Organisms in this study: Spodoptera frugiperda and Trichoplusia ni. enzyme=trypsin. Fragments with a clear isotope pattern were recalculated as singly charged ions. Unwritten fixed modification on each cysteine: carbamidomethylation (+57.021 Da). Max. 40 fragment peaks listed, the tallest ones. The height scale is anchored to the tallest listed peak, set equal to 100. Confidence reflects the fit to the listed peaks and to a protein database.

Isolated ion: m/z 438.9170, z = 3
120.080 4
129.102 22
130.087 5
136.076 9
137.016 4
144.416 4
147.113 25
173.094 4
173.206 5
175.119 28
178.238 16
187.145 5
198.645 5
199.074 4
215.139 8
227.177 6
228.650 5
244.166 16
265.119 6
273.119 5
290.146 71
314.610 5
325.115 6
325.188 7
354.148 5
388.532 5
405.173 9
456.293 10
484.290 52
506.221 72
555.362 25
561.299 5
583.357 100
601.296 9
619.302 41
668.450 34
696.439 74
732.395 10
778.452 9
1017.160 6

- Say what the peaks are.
  175.119: y1 | 290.146: y2 | 405.173: y3 | 506.221: y4 | 619.302: y5 | 732.395: y6 | 484.290: b4 | 583.357: b5 | 696.439: b6 | 273.119: y2-NH3 | 601.296: y5-H2O | 120.080: b2-NH3++ | 456.293: a4 | 555.362: a5 | 668.450: a6 | 187.145: LT-CO internal | 215.139: LT internal | 227.177: LL internal

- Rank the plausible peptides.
  VREVVLLTDDR (0.99)

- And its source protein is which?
  Telomerase-binding protein EST1A isoform X1 (LOC118266736, A0A9R0D0I1, Spodoptera frugiperda), residues 1589 to 1599; it is shared, with other genes numbering 2.

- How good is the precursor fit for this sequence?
  Using the theoretical m/z of 438.9174, one obtains an error of -0.9 ppm.

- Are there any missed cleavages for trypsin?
  Yes, 1; the enzyme did not cut after R2.